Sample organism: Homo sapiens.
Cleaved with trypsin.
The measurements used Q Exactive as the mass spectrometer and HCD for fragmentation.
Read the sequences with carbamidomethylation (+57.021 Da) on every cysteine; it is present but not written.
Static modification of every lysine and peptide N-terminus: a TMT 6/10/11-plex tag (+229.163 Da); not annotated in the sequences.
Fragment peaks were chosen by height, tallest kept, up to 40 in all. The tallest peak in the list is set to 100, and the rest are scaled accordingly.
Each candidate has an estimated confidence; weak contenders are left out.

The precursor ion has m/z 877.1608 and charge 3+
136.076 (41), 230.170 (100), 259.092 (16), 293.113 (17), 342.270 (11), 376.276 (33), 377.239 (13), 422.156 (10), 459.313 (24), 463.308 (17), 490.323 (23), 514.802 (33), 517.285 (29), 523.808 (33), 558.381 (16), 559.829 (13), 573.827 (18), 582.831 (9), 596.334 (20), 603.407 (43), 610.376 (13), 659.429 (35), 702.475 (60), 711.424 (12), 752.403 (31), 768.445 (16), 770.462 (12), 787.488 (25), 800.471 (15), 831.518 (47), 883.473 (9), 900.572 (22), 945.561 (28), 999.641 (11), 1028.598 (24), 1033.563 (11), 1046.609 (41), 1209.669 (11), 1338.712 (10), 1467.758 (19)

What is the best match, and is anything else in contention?
FILVENTYEEVVLQTVM[Oxidation]K (prob. 0.99)

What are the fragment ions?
{"cleaved tag": 230.17, "b4": 702.48, "b5": 831.52, "b3": 603.41, "imm Y": 136.08, "b7": 1046.61, "y4-64": 659.43, "y7-17^2": 523.81, "y1": 376.28, "b6": 945.56, "y5-64": 787.49, "b7-18": 1028.60, "y2-64": 459.31, "b2": 490.32, "y6-64": 900.57, "b10": 1467.76, "internal-YE": 293.11, "internal-EE": 259.09, "y3-64": 558.38, "b1": 377.24, "b8": 1209.67, "y7-64": 999.64, "internal-YEE": 422.16, "b9": 1338.71}

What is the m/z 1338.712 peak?
The ion at m/z 1338.712 is b9, corresponding to the first 9 residues (FILVENTYE), charge 1+.